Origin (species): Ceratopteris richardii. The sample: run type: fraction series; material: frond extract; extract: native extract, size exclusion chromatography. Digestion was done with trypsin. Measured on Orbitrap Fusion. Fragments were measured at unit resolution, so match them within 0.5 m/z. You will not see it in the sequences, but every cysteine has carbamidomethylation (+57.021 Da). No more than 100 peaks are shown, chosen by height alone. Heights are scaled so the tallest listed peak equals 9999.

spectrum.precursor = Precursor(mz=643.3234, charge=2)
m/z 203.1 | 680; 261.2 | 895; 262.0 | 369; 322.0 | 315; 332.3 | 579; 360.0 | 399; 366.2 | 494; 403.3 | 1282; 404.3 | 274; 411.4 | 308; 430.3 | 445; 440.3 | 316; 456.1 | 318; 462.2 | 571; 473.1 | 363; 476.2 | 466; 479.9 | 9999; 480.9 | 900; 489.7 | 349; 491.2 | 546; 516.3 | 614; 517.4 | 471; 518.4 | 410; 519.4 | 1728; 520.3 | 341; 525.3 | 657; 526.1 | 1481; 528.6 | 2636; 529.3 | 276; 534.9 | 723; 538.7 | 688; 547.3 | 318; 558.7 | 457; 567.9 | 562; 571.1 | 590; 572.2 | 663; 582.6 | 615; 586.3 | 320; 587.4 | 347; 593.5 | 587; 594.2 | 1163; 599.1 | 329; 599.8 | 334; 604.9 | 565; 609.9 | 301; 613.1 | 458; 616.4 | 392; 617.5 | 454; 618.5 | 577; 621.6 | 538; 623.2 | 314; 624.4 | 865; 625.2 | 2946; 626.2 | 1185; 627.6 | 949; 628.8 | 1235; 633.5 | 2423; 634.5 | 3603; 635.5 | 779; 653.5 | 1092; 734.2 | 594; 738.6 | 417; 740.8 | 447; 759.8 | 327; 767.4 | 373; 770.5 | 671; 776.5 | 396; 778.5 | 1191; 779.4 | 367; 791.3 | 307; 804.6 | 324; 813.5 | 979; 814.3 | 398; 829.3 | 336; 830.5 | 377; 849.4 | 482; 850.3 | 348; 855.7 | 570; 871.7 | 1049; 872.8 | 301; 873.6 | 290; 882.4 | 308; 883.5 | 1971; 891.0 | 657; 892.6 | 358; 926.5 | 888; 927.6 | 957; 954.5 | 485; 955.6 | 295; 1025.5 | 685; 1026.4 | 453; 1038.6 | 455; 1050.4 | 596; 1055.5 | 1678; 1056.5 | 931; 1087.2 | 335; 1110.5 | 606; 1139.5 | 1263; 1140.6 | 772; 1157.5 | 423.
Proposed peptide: VMELCHIAANK, secure, 99%
Monoisotopic mass: 1284.6319 Da | Error: +0.3 ppm | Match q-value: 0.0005 | Order not fixed by the main ion series: V1-M2
Annotation: 634.5 [parent-H2O++], 528.6 [y9++], 883.5 [b7], 519.4 [y9-H2O++], 1055.5 [y9], 403.3 [y4], 1139.5 [b10], 653.5 [y6], 813.5 [y7], 1056.5 [y9 13C], 261.2 [y2], 926.5 [y8], 1140.6 [b10 13C], 1025.5 [b9], 203.1 [a2], 770.5 [b6], 516.3 [y5], 954.5 [b8], 1038.6 [y9-NH3], 1026.4 [b9 13C], 814.3 [y7 13C], 955.6 [b8 13C], 404.3 [y4 13C]